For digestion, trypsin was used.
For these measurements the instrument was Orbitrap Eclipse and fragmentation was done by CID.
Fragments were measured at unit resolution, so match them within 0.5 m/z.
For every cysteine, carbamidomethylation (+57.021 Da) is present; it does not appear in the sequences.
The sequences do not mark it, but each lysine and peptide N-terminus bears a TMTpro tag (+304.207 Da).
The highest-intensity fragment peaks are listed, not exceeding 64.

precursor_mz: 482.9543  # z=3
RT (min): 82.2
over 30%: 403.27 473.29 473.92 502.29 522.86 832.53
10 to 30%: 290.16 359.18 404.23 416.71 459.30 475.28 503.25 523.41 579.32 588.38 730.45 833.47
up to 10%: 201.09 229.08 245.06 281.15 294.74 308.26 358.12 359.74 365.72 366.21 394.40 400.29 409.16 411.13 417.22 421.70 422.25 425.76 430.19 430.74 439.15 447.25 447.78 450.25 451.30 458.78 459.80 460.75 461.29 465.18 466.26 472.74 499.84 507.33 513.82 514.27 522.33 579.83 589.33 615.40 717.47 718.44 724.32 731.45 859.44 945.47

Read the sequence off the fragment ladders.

The 3+ precursor at m/z 482.9543 corresponds to a neutral mass of 1445.841 Da.

From the C-terminus, the y series, with water plus one proton (19.018) as its origin:
y2 290.16: +271.14 = a gap consistent with D + R
y3 403.27: +113.11 = L/I
y4 502.29: +99.02 = V
y5 615.40: +113.11 = L/I
y6 730.45: +115.05 = D
y7 859.44: +128.99 = E
Step from the final y ion to the whole peptide (MH+): 587.41 = a gap consistent with P + W, after taking off the terminal +304.21

b series, N-terminal end first, starting from the mass of a proton (1.007):
b2 475.28: +474.27 = a gap consistent with A + V, or G + L/I, after taking off the terminal +304.21
b3 588.38: +113.10 = L/I
b4 717.47: +129.09 = E
b5 832.53: +115.06 = D
b6 945.47: +112.94 = L/I

Reading, N- to C-terminus: {474.27}LEDLVL{271.14} (unresolved stretches are given as masses). Each L may be isoleucine.

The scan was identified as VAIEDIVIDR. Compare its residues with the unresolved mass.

[TMTpro]-VA weighs 474.313, for the gap of 474.27.
DR weighs 271.128, for the gap of 271.14.
The whole peptide comes to 1445.841 Da, against 1445.841 measured.

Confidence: 99%
Identified fragments:
290.16,y2
308.26,y5(2+)
365.72,y6(2+)
403.27,y3
416.71,b5(2+)
430.19,y7(2+)
447.25,a2
473.29,b6(2+)
475.28,b2
502.29,y4
503.25,y4 M+1
522.33,y9(2+)
579.32,b8(2+)
588.38,b3
589.33,b3 M+1
615.40,y5
717.47,b4
718.44,b4 M+1
730.45,y6
731.45,y6 M+1
832.53,b5
833.47,b5 M+1
859.44,y7
945.47,b6